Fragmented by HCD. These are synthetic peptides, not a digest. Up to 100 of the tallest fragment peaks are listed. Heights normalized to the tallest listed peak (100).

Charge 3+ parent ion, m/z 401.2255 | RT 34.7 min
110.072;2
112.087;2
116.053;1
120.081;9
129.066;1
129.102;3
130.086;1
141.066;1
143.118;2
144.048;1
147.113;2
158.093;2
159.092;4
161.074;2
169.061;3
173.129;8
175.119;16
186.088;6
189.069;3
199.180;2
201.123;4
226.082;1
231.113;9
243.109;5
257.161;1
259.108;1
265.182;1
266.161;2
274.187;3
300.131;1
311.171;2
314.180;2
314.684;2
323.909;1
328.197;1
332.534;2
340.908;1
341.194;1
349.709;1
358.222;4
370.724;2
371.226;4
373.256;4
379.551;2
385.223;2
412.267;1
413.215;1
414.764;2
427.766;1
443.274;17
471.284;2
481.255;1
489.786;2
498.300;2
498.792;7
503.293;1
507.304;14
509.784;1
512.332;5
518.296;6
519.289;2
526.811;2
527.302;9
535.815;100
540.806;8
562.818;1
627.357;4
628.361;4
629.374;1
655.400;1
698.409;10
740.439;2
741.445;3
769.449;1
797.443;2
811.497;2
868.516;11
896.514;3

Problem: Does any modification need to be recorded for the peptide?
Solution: No, none.

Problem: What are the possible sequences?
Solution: MGQGLWRVVR (secure)

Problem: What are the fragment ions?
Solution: Imm-R-NH3 (112.087) | y1-NH3 (158.093) | Imm-W (159.092) | a2 (161.074) | y1 (175.119) | int(GQ) (186.088) | b2 (189.069) | int(GQG) (243.109) | y2-NH3 (257.161) | y4++ (265.182) | y2 (274.187) | y5-NH3++ (349.709) | y5++ (358.222) | y3 (373.256) | y6++ (414.764) | y7++ (443.274) | y8-NH3++ (498.792) | y8++ (507.304) | y4-NH3 (512.332) | y9-NH3++ (527.302) | y9++ (535.815) | y5-NH3 (698.409) | y6-NH3 (811.497) | y7-NH3 (868.516)

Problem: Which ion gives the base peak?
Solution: It is y9++ at m/z 535.815: the last 9 residues (GQGLWRVVR), charge 2+.

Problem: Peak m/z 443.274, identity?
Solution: mz=443.274; ion=y7++; description=the last 7 residues (GLWRVVR), charge 2+

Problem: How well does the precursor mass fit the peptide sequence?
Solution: Theory gives m/z 401.2256; the error is then -0.3 ppm.

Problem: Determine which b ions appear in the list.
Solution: b2.